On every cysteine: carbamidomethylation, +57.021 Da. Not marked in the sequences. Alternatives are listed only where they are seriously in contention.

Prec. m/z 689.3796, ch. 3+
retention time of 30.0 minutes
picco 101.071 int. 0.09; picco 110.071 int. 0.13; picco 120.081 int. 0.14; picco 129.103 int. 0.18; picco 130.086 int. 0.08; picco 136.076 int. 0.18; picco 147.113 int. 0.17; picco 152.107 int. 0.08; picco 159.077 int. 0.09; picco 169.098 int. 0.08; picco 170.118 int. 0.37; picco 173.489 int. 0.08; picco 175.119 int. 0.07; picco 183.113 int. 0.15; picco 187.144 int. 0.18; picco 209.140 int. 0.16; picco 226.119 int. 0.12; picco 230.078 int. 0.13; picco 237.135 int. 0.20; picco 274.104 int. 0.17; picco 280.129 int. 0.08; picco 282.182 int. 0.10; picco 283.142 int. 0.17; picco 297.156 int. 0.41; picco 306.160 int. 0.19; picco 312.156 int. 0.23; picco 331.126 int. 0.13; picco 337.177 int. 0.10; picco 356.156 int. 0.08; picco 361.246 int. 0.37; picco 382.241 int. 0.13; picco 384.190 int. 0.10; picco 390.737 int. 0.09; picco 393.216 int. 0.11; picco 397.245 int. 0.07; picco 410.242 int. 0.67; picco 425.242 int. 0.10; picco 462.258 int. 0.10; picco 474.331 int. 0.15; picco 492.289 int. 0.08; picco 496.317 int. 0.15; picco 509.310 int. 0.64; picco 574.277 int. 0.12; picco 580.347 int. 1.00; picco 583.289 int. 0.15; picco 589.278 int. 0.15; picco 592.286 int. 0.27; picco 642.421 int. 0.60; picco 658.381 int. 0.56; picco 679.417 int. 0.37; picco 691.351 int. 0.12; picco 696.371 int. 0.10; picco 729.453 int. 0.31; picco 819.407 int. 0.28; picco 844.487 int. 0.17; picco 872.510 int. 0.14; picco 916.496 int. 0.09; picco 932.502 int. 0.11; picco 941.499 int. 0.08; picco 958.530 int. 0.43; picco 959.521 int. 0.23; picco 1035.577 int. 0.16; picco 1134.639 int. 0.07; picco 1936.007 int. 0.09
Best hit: HVPGGGSVQIVYK(hib)PVDLSK (90%)
Calculated mass: 2065.1208 Da; Explained intensity: 29%; Backbone bonds with an ion: 10 of 18; Protein: Microtubule-associated protein tau (Mapt, P10637); Organism: Mus musculus; Observed mass: 2065.117 Da; Residues whose order the peaks leave open: H1-V2, P3-S7, P14-V15, D16-S18
Interpreted peaks: 658.381: y6 | 819.407: b9 | 592.286: b7 | 312.156: int(PVD) | 237.135: b2 | 129.103: y1-H2O | 136.076: Y immonium | 147.113: y1 | 1035.577: y8 | 209.140: a2 | 872.510: y7 | 110.071: H immonium | 691.351: b8 | 574.277: b7-H2O | 932.502: b10 | 696.371: b13-NH3^2+ | 425.242: int(PVDL) | 337.177: b8-H2O^2+ | 462.258: y4 | 101.071: Q immonium | 356.156: int(PGGGS) | 130.086: y1-NH3 | 1134.639: y9

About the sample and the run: The sample is from Mus musculus. The digesting enzyme was trypsin. These are HCD spectra acquired on Q Exactive Plus.